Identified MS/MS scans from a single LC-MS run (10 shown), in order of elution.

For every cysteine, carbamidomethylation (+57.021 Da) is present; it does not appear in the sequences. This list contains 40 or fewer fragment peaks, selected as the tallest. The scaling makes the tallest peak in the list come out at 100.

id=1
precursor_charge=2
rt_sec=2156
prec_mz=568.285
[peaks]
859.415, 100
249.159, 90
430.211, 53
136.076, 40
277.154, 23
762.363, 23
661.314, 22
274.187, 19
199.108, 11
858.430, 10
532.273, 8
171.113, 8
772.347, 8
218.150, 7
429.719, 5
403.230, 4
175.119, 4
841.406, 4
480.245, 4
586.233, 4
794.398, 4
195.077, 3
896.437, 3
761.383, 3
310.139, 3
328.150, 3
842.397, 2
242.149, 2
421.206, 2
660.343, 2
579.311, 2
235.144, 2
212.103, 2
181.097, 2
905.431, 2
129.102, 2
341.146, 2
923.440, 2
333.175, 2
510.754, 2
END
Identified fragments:
y7 859.415
a2 249.159
y7^2 430.211
imm Y 136.076
b2 277.154
y6 762.363
y5 661.314
y2 274.187
int. PT 199.108
y4 532.273
int. PT-CO 171.113
y3 403.230
y1 175.119
y7-H2O 841.406
int. PTEQ(+0.98)E 586.233
int. PTE-H2O 310.139
int. PTE 328.150
y7-H2O^2 421.206
int. PT-H2O 181.097
First choice: YLPTEQ(+0.98)EVR
Estimated confidence: 0.99
Close rivals: n/a
Mods: deamidation on Q6 | Bond coverage: 7 of 8

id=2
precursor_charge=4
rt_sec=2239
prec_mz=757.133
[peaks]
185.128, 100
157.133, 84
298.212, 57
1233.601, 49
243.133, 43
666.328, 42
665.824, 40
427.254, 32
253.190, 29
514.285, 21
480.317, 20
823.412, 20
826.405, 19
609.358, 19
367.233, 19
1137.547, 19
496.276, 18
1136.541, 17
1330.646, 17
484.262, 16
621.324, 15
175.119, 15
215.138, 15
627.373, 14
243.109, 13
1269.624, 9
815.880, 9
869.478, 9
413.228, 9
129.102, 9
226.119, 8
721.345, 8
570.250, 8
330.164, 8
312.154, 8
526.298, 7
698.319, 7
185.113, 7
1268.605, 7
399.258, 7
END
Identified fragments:
b2 185.128
a2 157.133
b3 298.212
y11 1233.601
int. IE 243.133
y12^2 isotope 666.328
y12^2 665.824
b4 427.254
b5 514.285
y7 823.412
b6-H2O 609.358
y10 isotope 1137.547
b5-H2O 496.276
y10 1136.541
y12 1330.646
y4 484.262
y5 621.324
y1 175.119
int. IE-CO 215.138
b6 627.373
int. NQ 243.109
y15^2 815.880
b8 869.478
y3 413.228
int. PQ 226.119
y13-NH3^2 721.345
int. PQTAGD 570.250
int. IES 330.164
int. IES-H2O 312.154
a4 399.258
First choice: ALIESLNQKPQTAGDQPPPTDTTHATHR isolated at M+1
Estimated confidence: 0.90
Close rivals: n/a
Mods: none | Bond coverage: 15 of 27

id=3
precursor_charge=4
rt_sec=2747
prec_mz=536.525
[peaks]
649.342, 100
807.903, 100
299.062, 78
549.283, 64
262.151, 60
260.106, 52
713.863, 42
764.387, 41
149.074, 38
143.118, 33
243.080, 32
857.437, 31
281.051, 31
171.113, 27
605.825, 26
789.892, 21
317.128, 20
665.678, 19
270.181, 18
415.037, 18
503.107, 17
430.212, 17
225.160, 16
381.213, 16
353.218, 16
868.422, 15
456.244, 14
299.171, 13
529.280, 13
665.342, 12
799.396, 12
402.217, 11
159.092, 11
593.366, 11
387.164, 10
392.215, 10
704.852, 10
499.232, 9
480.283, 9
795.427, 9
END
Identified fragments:
y10^2 649.342
y13^2 807.903
y8^2 549.283
y2 262.151
b2 260.106
y11^2 713.863
y12^2 764.387
int. GL-CO 143.118
b2-NH3 243.080
y14^2 857.437
int. GL 171.113
y9^2 605.825
b3 317.128
int. GLV 270.181
b4 430.212
y7^2 456.244
int. QGL 299.171
b5 529.280
y13-NH3^2 799.396
a4 402.217
imm W 159.092
y6^2 392.215
y11-H2O^2 704.852
First choice: MQGLVSTESLWQHRVESR
Estimated confidence: 0.99
Close rivals: n/a
Mods: none | Bond coverage: 12 of 17

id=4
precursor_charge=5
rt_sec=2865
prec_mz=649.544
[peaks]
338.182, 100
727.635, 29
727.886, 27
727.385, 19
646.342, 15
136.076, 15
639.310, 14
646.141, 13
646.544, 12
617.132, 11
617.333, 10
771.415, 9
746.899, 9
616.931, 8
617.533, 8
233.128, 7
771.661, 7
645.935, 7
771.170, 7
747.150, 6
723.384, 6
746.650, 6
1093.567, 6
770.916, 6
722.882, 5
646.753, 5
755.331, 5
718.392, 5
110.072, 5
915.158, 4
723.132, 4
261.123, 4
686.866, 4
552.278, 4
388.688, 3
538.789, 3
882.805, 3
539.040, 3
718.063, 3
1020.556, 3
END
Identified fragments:
y2 338.182
b11-NH3^2 646.342
imm Y 136.076
y5 639.310
precursor-NH3^5 646.141
y28^5 isotope 617.132
y28^5 2nd isotope 617.333
y28^5 616.931
y28^5 3rd isotope 617.533
a2 233.128
b9 1093.567
b19^3 isotope 718.392
imm H 110.072
b2 261.123
y4 552.278
y6^2 388.688
b19^3 718.063
First choice: YPLIRASYESKGSRGLFILGTASHSVDYR
Estimated confidence: 0.90
Close rivals: n/a
Mods: none | Bond coverage: 8 of 28

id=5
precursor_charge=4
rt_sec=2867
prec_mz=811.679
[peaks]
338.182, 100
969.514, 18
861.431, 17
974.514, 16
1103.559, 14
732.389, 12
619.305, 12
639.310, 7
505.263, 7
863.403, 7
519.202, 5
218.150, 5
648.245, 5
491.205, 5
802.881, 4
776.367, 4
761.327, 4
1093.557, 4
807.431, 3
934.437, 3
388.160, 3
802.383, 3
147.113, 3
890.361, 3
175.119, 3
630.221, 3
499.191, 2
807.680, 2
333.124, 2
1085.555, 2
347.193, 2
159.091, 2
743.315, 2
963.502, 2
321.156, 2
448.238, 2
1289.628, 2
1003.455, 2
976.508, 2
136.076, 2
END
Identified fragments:
y2 338.182
b27^3 969.514
y5 639.310
y7 863.403
y6 776.367
b9 1093.557
y8 934.437
y1 175.119
y2-NH3 321.156
imm Y 136.076
First choice: YPLIRASYESKGSRGLFILGTASHSVDYR
Estimated confidence: 0.90
Close rivals: n/a
Mods: none | Bond coverage: 7 of 28

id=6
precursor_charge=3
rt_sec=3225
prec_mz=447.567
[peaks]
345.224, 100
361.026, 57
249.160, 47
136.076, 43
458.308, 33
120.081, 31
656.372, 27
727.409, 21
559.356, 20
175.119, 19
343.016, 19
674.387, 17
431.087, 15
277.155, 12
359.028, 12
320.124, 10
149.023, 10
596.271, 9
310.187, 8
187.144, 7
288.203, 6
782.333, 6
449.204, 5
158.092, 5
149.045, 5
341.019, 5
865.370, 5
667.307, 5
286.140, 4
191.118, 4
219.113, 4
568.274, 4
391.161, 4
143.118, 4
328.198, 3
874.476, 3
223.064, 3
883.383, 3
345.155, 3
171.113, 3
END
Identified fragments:
y3 345.224
a2 249.160
imm Y 136.076
y4 458.308
imm F 120.081
y6-H2O 656.372
y7-H2O 727.409
y5 559.356
y1 175.119
y6 674.387
b2 277.155
int. GDF 320.124
b5 596.271
y2 288.203
b7 782.333
b4 449.204
y1-NH3 158.092
b8-H2O 865.370
b6 667.307
int. LGD 286.140
int. FA-CO 191.118
int. FA 219.113
a5 568.274
int. GDFA 391.161
int. LG-CO 143.118
y3-NH3 328.198
y8-H2O 874.476
b8 883.383
int. LG 171.113
First choice: YLGDFADTLGLR
Estimated confidence: 0.99
Close rivals: n/a
Mods: none | Bond coverage: 9 of 11

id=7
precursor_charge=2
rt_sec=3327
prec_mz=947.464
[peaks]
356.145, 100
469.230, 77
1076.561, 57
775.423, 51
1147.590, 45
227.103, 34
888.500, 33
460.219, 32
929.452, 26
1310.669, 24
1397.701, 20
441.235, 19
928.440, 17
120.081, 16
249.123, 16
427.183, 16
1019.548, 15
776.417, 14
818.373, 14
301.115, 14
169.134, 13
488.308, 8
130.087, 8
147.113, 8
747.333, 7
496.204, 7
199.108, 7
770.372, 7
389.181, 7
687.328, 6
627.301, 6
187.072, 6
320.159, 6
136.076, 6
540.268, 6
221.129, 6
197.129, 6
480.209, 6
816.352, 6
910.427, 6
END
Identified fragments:
y10 1076.561
y7 775.423
y8 888.500
y12 1310.669
y13 1397.701
y9 1019.548
b8 818.373
b3 301.115
int. PV-CO 169.134
y4 488.308
y1-NH3 130.087
y1 147.113
b7 747.333
b2 187.072
imm Y 136.076
int. PV 197.129
b5-NH3 480.209
First choice: GENPVSYAGMLGTEDLLK
Estimated confidence: 0.99
Close rivals: n/a
Mods: none | Bond coverage: 11 of 17

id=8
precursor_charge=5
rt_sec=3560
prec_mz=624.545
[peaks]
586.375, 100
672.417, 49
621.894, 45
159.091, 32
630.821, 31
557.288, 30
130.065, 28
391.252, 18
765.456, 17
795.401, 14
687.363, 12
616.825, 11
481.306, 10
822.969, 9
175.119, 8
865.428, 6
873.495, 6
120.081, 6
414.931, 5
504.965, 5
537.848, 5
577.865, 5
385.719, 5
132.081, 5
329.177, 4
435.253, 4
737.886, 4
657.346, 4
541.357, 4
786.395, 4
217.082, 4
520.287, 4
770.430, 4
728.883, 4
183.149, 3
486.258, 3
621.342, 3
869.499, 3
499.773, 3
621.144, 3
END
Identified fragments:
y10^2 586.375
y12^2 672.417
y11^2 621.894
imm W 159.091
b11^2 630.821
b10^2 557.288
y10^3 391.252
y13^2 765.456
b14^2 795.401
b12^2 687.363
y8^2 481.306
y14^2 822.969
y1 175.119
y15^2 873.495
imm F 120.081
y11^3 414.931
y9^2 537.848
y10-NH3^2 577.865
b7^2 385.719
b6^2 329.177
b8^2 435.253
b13^2 737.886
b6 657.346
y4 541.357
b14-H2O^2 786.395
int. TD 217.082
b5 520.287
b7 770.430
b13-H2O^2 728.883
precursor-NH3^5 isotope 621.342
b8 869.499
b9^2 499.773
precursor-NH3^5 621.144
First choice: PTAIHHIVEDFLTDWTAPIGHILPLRR
Estimated confidence: 0.99
Close rivals: n/a
Mods: none | Bond coverage: 17 of 26

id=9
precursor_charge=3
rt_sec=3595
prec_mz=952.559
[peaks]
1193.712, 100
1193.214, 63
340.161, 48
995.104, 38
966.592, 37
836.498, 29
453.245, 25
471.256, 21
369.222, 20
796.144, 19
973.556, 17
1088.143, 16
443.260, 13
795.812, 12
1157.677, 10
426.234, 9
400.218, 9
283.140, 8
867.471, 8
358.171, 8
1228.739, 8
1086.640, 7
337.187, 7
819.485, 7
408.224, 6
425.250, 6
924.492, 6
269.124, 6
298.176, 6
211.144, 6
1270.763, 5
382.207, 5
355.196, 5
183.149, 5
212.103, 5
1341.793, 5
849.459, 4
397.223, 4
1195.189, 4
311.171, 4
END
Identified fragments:
y23^2 isotope 1193.712
y23^2 1193.214
y20^2 995.104
y19^2 966.592
y8 836.498
b6-H2O 453.245
b6 471.256
y3 369.222
y9 973.556
y21^2 1088.143
a6 443.260
y11 1157.677
b5 400.218
b9 867.471
y24^2 1228.739
y10 1086.640
b10 924.492
int. PL 211.144
y12 1270.763
b5-H2O 382.207
int. PL-CO 183.149
y13 1341.793
b9-H2O 849.459
int. PLW 397.223
b4-H2O 311.171
First choice: GLSAAAPLWGPPGLLLAIALHPALSVPPR
Estimated confidence: 0.90
Close rivals: n/a
Mods: none | Bond coverage: 12 of 28

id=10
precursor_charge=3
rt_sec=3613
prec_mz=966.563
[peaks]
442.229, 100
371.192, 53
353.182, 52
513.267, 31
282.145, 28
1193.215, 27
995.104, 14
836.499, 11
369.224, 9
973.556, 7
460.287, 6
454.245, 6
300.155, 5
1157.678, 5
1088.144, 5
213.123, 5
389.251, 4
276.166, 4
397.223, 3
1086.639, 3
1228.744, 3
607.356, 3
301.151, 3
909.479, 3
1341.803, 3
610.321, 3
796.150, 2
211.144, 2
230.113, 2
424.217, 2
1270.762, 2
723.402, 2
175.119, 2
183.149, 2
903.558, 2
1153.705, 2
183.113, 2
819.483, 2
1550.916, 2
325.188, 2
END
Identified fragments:
b5 442.229
b4 371.192
b4-H2O 353.182
b6 513.267
b3-H2O 282.145
y23^2 1193.215
y20^2 995.104
y8 836.499
y3 369.224
y9 973.556
int. PLWG 454.245
b3 300.155
y11 1157.678
y21^2 1088.144
b2 213.123
int. PLW 397.223
y10 1086.639
int. SAAA 301.151
b9 909.479
y13 1341.803
b7 610.321
int. PL 211.144
int. SAA 230.113
b5-H2O 424.217
y12 1270.762
b8 723.402
y1 175.119
int. PL-CO 183.149
First choice: (+42.01)-GLSAAAPLWGPPGLLLAIALHPALSVPPR
Estimated confidence: 0.99
Close rivals: n/a
Mods: acetylation on the N-terminus | Bond coverage: 16 of 28

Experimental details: The sample originates from Homo sapiens. Cleaved with trypsin. Peptide fragmentation: HCD.